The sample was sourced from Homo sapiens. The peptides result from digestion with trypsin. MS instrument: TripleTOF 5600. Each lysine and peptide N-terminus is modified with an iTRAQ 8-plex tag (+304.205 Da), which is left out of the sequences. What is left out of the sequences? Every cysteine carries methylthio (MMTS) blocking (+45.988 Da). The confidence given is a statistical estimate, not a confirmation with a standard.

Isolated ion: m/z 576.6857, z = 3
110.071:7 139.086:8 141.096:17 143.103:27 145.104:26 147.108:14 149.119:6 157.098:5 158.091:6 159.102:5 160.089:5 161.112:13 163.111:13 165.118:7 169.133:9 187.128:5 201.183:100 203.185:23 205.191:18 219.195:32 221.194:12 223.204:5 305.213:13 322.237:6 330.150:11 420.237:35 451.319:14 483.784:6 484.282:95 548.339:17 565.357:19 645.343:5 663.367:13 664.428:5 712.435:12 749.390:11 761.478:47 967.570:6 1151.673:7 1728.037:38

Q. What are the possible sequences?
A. DKDPVNK
Match confidence: 99%

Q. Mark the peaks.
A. 305.213 -> cleaved tag; 420.237 -> b1; 451.319 -> y1; 484.282 -> b3++; 548.339 -> y2-NH3; 565.357 -> y2; 664.428 -> y3; 761.478 -> y4; 967.570 -> b3; 1728.037 -> p

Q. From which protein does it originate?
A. Small ribosomal subunit protein eS25 (RPS25, P62851), residues 19 to 25.

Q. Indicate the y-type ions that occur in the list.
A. y1, y2, y3 and y4.

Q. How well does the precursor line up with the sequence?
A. +0.4 ppm, based on a calculated m/z of 576.6855.

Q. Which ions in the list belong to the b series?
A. b1 and b3.